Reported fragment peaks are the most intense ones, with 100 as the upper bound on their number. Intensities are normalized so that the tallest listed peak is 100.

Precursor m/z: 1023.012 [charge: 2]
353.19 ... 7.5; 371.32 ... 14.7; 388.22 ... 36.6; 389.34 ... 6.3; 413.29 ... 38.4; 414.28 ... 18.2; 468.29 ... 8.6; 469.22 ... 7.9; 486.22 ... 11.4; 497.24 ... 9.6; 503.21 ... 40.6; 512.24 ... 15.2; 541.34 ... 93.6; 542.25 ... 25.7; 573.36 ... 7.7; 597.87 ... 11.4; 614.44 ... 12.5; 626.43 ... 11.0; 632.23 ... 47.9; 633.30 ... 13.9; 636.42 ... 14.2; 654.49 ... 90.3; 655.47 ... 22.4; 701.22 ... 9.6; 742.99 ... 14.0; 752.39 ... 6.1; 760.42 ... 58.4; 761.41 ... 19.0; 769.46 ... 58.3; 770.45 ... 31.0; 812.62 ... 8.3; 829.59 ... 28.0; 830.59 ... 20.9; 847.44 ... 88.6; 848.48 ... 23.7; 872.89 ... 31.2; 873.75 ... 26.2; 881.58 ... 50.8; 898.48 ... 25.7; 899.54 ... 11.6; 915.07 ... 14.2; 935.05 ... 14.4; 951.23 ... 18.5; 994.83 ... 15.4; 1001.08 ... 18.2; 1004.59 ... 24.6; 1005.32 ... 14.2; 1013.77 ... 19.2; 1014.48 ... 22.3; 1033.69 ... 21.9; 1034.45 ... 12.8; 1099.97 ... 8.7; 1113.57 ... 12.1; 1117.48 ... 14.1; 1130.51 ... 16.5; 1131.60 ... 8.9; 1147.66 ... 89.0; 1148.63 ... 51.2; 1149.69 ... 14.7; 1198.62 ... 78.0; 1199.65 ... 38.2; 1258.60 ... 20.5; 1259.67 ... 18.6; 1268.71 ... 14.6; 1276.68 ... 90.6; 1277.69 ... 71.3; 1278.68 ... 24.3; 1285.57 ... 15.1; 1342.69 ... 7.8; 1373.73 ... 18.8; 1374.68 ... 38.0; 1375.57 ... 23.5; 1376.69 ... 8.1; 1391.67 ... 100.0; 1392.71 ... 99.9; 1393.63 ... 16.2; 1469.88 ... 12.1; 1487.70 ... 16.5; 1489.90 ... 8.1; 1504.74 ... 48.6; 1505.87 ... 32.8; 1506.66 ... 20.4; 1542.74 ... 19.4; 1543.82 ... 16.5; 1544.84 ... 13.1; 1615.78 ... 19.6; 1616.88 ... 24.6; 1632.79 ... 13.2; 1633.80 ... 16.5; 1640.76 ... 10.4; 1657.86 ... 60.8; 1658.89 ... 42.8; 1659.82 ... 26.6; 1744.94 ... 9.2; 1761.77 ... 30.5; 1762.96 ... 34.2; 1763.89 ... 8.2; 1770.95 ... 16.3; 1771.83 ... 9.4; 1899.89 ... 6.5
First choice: [Carbamidomethyl]-ILEQIDENWSKEDLQK, probability 75%; else anything else, probability 25%
Precursor neutral mass: 2044.009 Da
Marked peaks: 1391.67 y11; 1392.71 y11 isotope; 541.34 b4; 1276.68 y10; 654.49 b5; 1147.66 y9; 847.44 y7; 1198.62 b9; 1277.69 y10 isotope; 1657.86 b13; 760.42 y6; 769.46 b6; 1148.63 y9 isotope; 881.58 y14²⁺; 1504.74 y12; 632.23 y5; 1658.89 b13 isotope; 503.21 y4; 413.29 b3; 1199.65 b9 isotope; 1374.68 y11-NH3; 388.22 y3; 1762.96 y14 isotope; 1505.87 y12 isotope; 770.45 b6 isotope; 1761.77 y14; 829.59 b13²⁺ or y7-H2O; 898.48 b7; 542.25 b4 isotope; 848.48 y7 isotope; 1375.57 y11-NH3 isotope; 655.47 b5 isotope; 1033.69 y8; 1258.60 y10-H2O; 1615.78 y13-NH3; 1542.74 b12; 761.41 y6 isotope; 1487.70 y12-NH3; 1543.82 b12 isotope; 1633.80 y13 isotope; 1770.95 b14; 1285.57 b10; 371.32 y3-NH3; 1268.71 b10-NH3; 636.42 b5-H2O; 633.30 y5 isotope; 1632.79 y13; 899.54 b7 isotope; 626.43 a5; 1640.76 b13-NH3; 1771.83 b14 isotope; 389.34 y3 isotope; 752.39 b6-NH3

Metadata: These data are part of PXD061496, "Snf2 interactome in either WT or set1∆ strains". The origin of the sample is Saccharomyces cerevisiae. Conditions of this sample: material: Snf2-GFP affinity purification; extract: GFP nanobody pull-down, in-gel trypsin digest. The protease here was trypsin. Acquisition was done on Orbitrap Fusion. Fragment m/z values are accurate only to about 0.5.